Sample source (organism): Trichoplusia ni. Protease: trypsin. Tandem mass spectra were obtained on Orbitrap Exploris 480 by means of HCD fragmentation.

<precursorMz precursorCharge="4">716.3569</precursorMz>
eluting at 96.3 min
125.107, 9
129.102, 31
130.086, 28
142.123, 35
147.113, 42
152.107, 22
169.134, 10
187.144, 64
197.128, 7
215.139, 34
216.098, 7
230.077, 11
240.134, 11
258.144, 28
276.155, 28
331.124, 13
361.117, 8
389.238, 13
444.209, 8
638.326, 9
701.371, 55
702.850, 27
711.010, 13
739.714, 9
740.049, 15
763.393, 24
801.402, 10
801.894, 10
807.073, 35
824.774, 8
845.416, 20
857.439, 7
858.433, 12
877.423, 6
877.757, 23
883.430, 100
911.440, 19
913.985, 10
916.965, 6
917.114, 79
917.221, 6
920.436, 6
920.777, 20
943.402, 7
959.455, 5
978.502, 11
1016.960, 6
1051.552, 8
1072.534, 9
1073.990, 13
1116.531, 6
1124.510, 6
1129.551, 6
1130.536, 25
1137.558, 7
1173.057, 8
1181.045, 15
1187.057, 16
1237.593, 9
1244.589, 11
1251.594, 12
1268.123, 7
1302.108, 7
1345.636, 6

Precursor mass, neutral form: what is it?
(m/z − 1.00728) × 4 = 2861.398 Da.

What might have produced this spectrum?
1) LTNDMADLRSLLDEQTC(cam)RNNLLEK, high, 99%

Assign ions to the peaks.
y1	147.113
y2	276.155
y3	389.238
y10++	638.326
y11++	702.850
y15++	916.965
y17++	1051.552
y17+++	701.371
y18+++	739.714
y19+++	763.393
y20+++	807.073
y21+++	845.416
y22+++	883.430
y23+++	917.114
b2	215.139
b4	444.209
b20++	1181.045
b21++	1237.593
y1-H2O	129.102
y1-NH3	130.086
y2-H2O	258.144
b2-H2O	197.128
a2	187.144
internal TN	216.098
internal ND	230.077
internal TND	331.124
internal NDM	361.117
y18+++ isotope	740.049